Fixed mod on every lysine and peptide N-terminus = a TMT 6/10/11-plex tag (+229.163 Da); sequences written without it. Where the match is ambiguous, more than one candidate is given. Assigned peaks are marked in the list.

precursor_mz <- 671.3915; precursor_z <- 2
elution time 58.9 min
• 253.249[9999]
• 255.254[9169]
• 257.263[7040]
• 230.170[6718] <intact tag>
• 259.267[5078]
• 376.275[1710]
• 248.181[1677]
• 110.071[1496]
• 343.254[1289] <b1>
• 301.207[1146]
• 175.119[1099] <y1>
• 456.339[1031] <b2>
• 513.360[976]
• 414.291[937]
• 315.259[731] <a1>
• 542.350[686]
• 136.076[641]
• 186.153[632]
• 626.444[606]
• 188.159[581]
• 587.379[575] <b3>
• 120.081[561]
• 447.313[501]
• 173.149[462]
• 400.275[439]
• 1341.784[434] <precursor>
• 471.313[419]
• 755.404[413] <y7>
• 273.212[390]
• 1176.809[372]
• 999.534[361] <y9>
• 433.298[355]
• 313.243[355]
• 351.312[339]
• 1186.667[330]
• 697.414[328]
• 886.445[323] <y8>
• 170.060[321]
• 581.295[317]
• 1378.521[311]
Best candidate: IIMPPSALDR, probability 0.90
PTMs: only the fixed ones
Elemental formula: C57[13C]4H105N14[15N]O16S
Calculated monoisotopic mass: 1340.7689 Da
Error: -0.3 ppm
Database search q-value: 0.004
Organism: Pisum sativum
Stretches of unproven order: P4-D9

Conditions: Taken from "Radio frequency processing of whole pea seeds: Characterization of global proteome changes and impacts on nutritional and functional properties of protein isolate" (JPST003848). organism=Lathyrus oleraceus subsp. oleraceus. The sample: material: seed protein isolate. Protein digestion was performed with trypsin. Data were collected on Q Exactive.